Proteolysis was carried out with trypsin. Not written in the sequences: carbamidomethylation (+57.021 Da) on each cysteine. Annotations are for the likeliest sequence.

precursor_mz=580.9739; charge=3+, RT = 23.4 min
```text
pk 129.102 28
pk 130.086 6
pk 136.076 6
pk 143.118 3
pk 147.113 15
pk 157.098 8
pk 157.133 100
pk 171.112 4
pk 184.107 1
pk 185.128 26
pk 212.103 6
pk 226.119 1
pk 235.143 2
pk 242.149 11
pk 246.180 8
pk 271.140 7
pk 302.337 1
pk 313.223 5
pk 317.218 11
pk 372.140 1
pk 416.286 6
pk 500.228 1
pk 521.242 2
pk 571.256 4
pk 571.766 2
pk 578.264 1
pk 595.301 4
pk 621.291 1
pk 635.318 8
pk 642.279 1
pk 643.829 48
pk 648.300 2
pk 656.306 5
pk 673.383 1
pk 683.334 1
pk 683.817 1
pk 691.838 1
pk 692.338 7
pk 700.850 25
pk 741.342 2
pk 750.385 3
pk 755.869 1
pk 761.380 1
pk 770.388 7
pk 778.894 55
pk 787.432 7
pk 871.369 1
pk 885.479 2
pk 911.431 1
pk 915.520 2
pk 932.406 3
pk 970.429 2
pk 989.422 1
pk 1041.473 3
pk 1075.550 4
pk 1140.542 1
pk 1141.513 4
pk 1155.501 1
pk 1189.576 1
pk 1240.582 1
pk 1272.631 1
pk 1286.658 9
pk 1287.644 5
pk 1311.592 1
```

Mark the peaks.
{"147.11": "y1", "246.18": "y2", "317.22": "y3", "416.29": "y4", "673.38": "y6", "787.43": "y7", "915.52": "y8", "1075.55": "y9", "595.30": "y10^2", "1286.66": "y11", "643.83": "y11^2", "700.85": "y12^2", "750.39": "y13^2", "778.89": "y14^2", "185.13": "b2", "242.15": "b3", "129.10": "y1-18", "130.09": "y1-17", "635.32": "y11-17^2", "691.84": "y12-18^2", "692.34": "y12-17^2", "770.39": "y14-17^2", "157.13": "a2", "143.12": "internal-IG-28", "157.10": "internal-GV", "171.11": "internal-IG", "184.11": "internal-NP-28", "212.10": "internal-NP", "271.14": "internal-GVN", "500.23": "internal-PNCK"}

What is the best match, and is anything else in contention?
AIGVNPNCKNQEVAVK (0.99)

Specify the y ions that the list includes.
y1, y2, y3, y4, y6, y7, y8, y9, y10, y11, y12, y13 and y14.